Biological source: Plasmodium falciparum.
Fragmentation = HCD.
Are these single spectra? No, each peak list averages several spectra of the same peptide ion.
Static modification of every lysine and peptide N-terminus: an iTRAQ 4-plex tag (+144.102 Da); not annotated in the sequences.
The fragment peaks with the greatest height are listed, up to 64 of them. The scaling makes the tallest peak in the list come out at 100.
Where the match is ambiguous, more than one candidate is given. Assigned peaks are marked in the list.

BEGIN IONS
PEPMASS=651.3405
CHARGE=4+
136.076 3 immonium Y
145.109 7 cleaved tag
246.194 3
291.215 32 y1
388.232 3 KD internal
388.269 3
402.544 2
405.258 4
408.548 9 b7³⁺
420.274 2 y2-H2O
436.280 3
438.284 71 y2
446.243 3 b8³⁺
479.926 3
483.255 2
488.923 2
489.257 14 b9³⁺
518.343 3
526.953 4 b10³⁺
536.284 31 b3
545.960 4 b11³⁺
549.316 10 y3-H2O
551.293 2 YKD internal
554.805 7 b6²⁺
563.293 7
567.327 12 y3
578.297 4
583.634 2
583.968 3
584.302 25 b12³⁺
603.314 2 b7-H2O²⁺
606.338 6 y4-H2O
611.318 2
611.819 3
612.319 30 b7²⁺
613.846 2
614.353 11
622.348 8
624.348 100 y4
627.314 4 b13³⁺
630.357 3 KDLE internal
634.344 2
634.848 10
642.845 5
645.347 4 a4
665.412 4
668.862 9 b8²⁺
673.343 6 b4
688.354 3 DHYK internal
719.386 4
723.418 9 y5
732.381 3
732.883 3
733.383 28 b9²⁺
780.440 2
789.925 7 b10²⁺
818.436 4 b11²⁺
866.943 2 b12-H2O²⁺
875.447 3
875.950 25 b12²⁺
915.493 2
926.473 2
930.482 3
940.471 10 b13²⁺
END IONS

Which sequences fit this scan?
IYDHYKDLEIGDEVGEFK, 0.99

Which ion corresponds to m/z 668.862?
For m/z 668.862, the assignment is b8²⁺: the first 8 residues (IYDHYKDL), charge 2+.

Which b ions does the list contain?
b3, b4, b6, b7, b8, b9, b10, b11, b12 and b13.